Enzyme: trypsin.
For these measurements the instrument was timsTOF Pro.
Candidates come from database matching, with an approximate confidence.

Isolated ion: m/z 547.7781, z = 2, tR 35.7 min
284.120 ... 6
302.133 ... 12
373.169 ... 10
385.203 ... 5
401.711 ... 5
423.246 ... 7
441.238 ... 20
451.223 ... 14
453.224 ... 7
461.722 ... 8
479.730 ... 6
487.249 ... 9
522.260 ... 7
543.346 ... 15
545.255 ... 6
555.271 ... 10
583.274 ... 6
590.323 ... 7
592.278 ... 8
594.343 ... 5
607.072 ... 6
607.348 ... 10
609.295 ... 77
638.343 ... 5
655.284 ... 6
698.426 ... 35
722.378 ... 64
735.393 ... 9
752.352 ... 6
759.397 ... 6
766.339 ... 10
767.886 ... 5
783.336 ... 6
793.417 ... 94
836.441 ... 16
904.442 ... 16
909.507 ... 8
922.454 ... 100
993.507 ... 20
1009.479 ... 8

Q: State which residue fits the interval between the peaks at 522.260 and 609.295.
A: A residue mass of 87.032, that of serine (S), matches the observed gap of 87.035.

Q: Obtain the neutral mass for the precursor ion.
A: Using (m/z − 1.00728) × 2, the mass is 1093.542 Da.

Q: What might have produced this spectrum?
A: TAEAISAFER 0.99

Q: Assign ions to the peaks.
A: 922.454 [y8+]; 793.417 [y7+]; 609.295 [y5+]; 722.378 [y6+]; 993.507 [y9+]; 904.442 [y8-H2O+]; 451.223 [y3+]; 302.133 [b3+]; 555.271 [b6-H2O+]; 373.169 [b4+]; 592.278 [y5-NH3+]; 453.224 [y8-NH3++]; 522.260 [y4+]; 284.120 [b3-H2O+]; 385.203 [int. AEAI]